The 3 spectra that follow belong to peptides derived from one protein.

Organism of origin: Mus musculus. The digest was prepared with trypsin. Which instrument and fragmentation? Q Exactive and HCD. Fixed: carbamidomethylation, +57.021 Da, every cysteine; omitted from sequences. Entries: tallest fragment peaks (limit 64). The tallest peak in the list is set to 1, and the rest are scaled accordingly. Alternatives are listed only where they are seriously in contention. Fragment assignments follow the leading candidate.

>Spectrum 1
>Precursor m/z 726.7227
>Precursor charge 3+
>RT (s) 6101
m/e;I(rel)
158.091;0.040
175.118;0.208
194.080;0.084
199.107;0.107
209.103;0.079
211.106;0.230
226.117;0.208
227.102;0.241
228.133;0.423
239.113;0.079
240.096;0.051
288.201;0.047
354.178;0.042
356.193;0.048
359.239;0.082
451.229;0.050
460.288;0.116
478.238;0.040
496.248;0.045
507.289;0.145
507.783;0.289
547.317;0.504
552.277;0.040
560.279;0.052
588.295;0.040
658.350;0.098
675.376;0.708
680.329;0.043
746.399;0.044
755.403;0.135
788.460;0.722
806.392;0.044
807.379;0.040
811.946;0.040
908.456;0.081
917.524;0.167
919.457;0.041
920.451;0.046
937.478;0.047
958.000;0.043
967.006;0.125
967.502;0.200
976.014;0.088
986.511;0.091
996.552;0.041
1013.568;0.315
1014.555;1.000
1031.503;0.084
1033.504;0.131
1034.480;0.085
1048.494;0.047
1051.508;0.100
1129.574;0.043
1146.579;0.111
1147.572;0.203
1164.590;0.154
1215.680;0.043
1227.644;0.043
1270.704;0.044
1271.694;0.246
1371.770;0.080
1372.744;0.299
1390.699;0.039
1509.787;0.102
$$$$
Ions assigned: 175.12 is y1; 288.20 is y2; 359.24 is y3; 460.29 is y4; 547.32 is y5; 675.38 is y6; 788.46 is y7; 1014.56 is y9; 507.78 is y9^2; 1271.69 is y12; 1372.74 is y13; 1509.79 is y14; 755.40 is y14^2; 811.95 is y15^2; 976.01 is y18^2; 228.13 is b2; 356.19 is b3; 1051.51 is b10; 1164.59 is b11; 1390.70 is b13; 158.09 is y1-NH3; 658.35 is y6-NH3; 996.55 is y9-H2O; 746.40 is y14-H2O^2; 967.01 is y18-H2O^2; 967.50 is y18-NH3^2; 211.11 is b2-NH3; 1033.50 is b10-H2O; 1034.48 is b10-NH3; 1146.58 is b11-H2O; 1147.57 is b11-NH3; 199.11 is internal PQ[Deamidated]-CO; 227.10 is internal PQ[Deamidated]; 239.11 is internal HT; 451.23 is internal AELH
First choice: VQQAELHTGSLPQ[Deamidated]IQSTALR [98%]

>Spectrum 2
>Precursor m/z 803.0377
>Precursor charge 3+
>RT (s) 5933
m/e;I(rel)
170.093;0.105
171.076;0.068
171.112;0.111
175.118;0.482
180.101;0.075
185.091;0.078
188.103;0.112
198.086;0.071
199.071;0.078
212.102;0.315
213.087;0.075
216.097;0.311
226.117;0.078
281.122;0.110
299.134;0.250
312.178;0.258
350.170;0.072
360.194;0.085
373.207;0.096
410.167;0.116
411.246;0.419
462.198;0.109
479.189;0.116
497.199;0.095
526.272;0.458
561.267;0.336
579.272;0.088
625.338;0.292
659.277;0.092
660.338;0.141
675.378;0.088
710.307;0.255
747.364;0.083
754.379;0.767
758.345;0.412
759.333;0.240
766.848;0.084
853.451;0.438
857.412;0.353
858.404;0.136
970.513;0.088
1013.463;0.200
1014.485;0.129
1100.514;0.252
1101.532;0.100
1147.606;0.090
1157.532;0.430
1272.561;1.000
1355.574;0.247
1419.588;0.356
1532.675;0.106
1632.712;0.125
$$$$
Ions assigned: 175.12 is y1; 312.18 is y2; 411.25 is y3; 526.27 is y4; 625.34 is y5; 754.38 is y6; 853.45 is y7; 1100.51 is y9; 1157.53 is y10; 579.27 is y10^2; 1272.56 is y11; 1419.59 is y12; 710.31 is y12^2; 1532.68 is y13; 766.85 is y13^2; 216.10 is b2; 198.09 is b2-H2O; 199.07 is b2-NH3; 410.17 is b4-NH3; 497.20 is b5-NH3; 659.28 is b6-H2O; 758.35 is b7-H2O; 759.33 is b7-NH3; 857.41 is b8-H2O; 858.40 is b8-NH3; 188.10 is a2; 185.09 is internal SP; 212.10 is internal PN; 281.12 is internal SPN-H2O; 299.13 is internal SPN; 350.17 is internal SYV; 360.19 is internal VIM[Oxidation]; 462.20 is internal PNSY; 561.27 is internal PNSYV; 660.34 is internal PNSYVV
First choice: QSPNSYVVIM[Oxidation]N[Deamidated]GSCVEVDVHR [99%]

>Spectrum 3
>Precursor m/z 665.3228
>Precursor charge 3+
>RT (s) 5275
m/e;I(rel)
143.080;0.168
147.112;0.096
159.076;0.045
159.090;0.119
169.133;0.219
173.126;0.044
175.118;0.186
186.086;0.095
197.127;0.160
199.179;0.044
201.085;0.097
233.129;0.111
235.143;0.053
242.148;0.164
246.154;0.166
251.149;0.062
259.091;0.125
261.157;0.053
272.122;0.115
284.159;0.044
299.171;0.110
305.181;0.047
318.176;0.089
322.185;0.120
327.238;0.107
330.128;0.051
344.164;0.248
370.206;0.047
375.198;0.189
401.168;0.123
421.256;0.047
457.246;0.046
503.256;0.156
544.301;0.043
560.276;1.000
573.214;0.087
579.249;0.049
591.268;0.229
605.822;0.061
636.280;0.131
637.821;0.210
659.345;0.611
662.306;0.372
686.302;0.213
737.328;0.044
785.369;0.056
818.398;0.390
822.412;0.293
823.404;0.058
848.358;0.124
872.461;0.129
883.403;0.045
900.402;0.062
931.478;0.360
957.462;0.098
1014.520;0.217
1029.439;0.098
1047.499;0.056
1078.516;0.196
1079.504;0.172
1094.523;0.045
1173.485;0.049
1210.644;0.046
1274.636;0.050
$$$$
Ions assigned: 147.11 is y1; 261.16 is y3; 318.18 is y4; 375.20 is y5; 591.27 is y7; 662.31 is y8; 818.40 is y9; 931.48 is y10; 1078.52 is y11; 1274.64 is y13; 637.82 is y13^2; 143.08 is b2; 272.12 is b3; 401.17 is b4; 1014.52 is y11-CH4SO; 1210.64 is y13-CH4SO; 605.82 is y13-CH4SO^2; 330.13 is internal AEE; 344.16 is internal PVM[Oxidation]; 457.25 is internal PVM[Oxidation]I
First choice: AAEEVGYPVM[Oxidation]IK[Formyl]ASEGGGGK [90%]

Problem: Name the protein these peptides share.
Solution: Acetyl-CoA carboxylase 1 (Acaca, Q5SWU9).